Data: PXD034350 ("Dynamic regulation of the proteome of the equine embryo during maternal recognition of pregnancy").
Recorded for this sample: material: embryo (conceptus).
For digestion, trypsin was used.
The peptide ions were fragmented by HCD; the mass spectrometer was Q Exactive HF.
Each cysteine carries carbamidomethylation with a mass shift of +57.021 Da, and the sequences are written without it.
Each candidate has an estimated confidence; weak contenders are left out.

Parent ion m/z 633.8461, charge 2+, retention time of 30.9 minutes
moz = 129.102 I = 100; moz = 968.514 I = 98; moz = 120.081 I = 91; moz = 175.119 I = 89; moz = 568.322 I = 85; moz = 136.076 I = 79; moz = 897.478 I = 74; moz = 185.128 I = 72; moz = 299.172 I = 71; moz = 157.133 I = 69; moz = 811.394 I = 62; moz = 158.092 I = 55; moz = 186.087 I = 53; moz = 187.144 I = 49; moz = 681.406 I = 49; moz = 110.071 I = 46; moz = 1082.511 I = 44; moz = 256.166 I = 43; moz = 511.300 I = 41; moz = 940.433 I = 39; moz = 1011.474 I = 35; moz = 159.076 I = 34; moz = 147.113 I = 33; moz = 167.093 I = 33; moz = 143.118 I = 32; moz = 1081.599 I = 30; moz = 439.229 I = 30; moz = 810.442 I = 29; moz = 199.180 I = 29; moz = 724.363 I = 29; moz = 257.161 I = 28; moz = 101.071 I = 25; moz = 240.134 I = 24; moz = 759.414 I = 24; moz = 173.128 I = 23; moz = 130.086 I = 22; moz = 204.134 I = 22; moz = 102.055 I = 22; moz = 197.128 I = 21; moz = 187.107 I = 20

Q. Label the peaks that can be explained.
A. 175.119 [y1+] | 511.300 [y5+] | 568.322 [y6+] | 681.406 [y7+] | 810.442 [y8+] | 897.478 [y9+] | 968.514 [y10+] | 1081.599 [y11+] | 186.087 [b2+] | 299.172 [b3+] | 439.229 [b5-H2O+] | 158.092 [a2+] | 240.134 [APA internal] | 102.055 [Imm-E]

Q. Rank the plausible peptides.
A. NALASELGPAPAR
Certainty: very high
Likely co-fragmented peptide: ALAAESGLDTYR [z=2] - 185.128 [b2+] | 256.166 [b3+] | 724.363 [y6+] | 811.394 [y7+] | 940.433 [y8+] | 1011.474 [y9+] | 1082.511 [y10+]